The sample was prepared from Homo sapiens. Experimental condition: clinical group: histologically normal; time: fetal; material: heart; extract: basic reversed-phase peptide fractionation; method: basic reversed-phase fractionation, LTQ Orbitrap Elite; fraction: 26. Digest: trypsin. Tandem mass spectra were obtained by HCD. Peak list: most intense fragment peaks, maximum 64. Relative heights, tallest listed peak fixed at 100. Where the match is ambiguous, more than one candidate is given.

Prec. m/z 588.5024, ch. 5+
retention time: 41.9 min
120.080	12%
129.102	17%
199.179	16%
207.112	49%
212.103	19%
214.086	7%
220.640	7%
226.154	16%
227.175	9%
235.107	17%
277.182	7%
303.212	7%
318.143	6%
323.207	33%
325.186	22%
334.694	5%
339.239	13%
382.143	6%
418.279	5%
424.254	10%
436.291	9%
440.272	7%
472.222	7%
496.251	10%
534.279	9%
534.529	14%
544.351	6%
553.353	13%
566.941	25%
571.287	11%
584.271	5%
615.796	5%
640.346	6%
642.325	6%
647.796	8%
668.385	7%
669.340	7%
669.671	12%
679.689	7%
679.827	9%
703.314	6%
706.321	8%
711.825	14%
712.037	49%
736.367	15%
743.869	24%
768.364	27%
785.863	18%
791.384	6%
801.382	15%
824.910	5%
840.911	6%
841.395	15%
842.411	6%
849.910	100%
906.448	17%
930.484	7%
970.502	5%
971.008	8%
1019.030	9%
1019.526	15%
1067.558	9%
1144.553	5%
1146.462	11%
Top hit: SFM(ox)PNLVPPKIPDGERVDFDDIHRK (prob. 99%)
Mods: oxidation on M3
Backbone bonds with an ion: 16 of 24
Source protein: Troponin T, cardiac muscle (TNNT2, P45379)
Residues: 79-103
Observed mass: 2937.476 Da
Interpreted peaks:
120.080	12% (immonium F)
129.102	17% (y1-H2O)
199.179	16% (?)
207.112	49% (a2)
212.103	19% (PN internal)
214.086	7% (?)
220.640	7% (y3^2+)
226.154	16% (PK internal)
227.175	9% (?)
235.107	17% (b2)
277.182	7% (y4^2+)
303.212	7% (y2)
318.143	6% (b3-CH4SO)
323.207	33% (PPK internal)
325.186	22% (PNL internal)
334.694	5% (y5^2+)
339.239	13% (PKI internal)
382.143	6% (b3)
418.279	5% (?)
424.254	10% (PNLV internal)
436.291	9% (PPKI internal)
440.272	7% (y3)
472.222	7% (M(ox)PNL internal)
496.251	10% (y12^3+)
534.279	9% (?)
534.529	14% (?)
544.351	6% (?)
553.353	13% (y4)
566.941	25% (y14^3+)
571.287	11% (?)
584.271	5% (?)
615.796	5% (?)
640.346	6% (?)
642.325	6% (y10-NH3^2+)
647.796	8% (?)
668.385	7% (y5)
669.340	7% (?)
669.671	12% (?)
679.689	7% (y17^3+)
679.827	9% (?)
703.314	6% (?)
706.321	8% (b6)
711.825	14% (?)
712.037	49% (y18^3+)
736.367	15% (?)
743.869	24% (y12^2+)
768.364	27% (?)
785.863	18% (?)
791.384	6% (?)
801.382	15% (y13^2+)
824.910	5% (?)
840.911	6% (y14-H2O^2+)
841.395	15% (y14-NH3^2+)
842.411	6% (?)
849.910	100% (y14^2+)
906.448	17% (y15^2+)
930.484	7% (y7)
970.502	5% (y16^2+)
971.008	8% (y16^2+ isotope)
1019.030	9% (y17^2+)
1019.526	15% (y17^2+ isotope)
1067.558	9% (y18^2+)
1144.553	5% (y9)
1146.462	11% (?)